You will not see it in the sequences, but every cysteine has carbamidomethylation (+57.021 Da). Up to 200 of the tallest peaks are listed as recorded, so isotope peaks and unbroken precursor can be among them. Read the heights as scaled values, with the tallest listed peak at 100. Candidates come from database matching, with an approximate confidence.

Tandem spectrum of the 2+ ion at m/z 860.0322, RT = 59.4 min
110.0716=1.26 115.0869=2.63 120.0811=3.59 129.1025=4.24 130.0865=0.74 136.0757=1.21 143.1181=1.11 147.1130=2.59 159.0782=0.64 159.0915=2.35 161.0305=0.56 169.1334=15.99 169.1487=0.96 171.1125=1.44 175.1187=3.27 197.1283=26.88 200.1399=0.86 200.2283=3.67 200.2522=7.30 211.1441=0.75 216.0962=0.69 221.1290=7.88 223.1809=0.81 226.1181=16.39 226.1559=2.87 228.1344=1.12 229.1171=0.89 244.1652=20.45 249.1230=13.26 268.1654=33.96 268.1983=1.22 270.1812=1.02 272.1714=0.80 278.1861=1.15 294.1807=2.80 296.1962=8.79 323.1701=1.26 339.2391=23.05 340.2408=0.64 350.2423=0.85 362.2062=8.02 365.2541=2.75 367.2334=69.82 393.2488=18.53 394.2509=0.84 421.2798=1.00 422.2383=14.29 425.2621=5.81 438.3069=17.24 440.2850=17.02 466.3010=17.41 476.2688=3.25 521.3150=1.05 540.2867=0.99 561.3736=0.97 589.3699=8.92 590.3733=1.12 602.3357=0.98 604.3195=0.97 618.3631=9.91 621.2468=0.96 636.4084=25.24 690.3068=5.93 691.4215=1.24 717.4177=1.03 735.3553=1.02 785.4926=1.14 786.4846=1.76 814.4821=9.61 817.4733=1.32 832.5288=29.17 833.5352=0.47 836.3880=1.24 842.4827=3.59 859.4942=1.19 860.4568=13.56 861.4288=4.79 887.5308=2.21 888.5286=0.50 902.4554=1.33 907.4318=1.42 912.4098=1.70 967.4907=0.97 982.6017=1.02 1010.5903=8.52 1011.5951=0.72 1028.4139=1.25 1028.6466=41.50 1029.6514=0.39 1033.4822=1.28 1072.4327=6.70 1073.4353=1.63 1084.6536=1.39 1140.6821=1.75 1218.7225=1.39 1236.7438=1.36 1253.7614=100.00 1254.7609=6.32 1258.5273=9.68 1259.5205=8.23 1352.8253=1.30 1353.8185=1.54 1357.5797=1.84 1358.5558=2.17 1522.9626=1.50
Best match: VPVAVPQPVPVPVPVPK
Confidence: very high
Modifications: none | Elemental formula: C84H139N19O19 | Calculated mass: 1718.0495 Da | Precursor error: +0.2 ppm | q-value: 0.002 | Species: Apis mellifera | Neutral mass: 1718.050 Da | Stretches of unproven order: V1-P2, P6-Q7, P8-V9, P10-V11, P12-V13, P14-V15
Labelled peaks:
y(1)	147.1130
y(2)	244.1652
y(4)	440.2850
y(6)	636.4084
y(8)	832.5288
y(10)	1028.6466
y(12)	1253.7614
y(13)	1352.8253
b(2)	197.1283
b(3)	296.1962
b(4)	367.2334
b(5)	466.3010
b(7)	691.4215
b(9)	887.5308
y(1)-H2O	129.1025
y(1)-NH3	130.0865
y(2)-H2O	226.1559
y(12)-NH3	1236.7438
b(3)-H2O	278.1861
a(2)	169.1334
a(3)	268.1983
a(4)	339.2391
a(5)	438.3069
int. VA-CO	143.1181
int. VA	171.1125
int. PQ	226.1181
int. PVA	268.1654
int. VAV	270.1812
int. PVP	294.1807
int. PQP	323.1701
int. PVPV	393.2488
int. VPQP	422.2383
int. PVPVPV	589.3699
int. PQPVPV	618.3631
a(4) 13C	340.2408
int. PVPV 13C	394.2509
int. PVPVPV 13C	590.3733
y(8) 13C	833.5352
b(9) 13C	888.5286
y(10) 13C	1029.6514
y(12) 13C	1254.7609
y(13) 13C	1353.8185

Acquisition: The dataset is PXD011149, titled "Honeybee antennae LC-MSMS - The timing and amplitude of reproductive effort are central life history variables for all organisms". Origin (species): Apis mellifera. The study asks why honey bees selected for royal jelly production raise far more queens, focusing on sensory differences in nurse bees. Antennal proteomes of nurse bees from unselected Italian bees and royal jelly bees (3 colonies each) were compared by label-free quantification. Protease: trypsin. Note that the instrument was Q Exactive.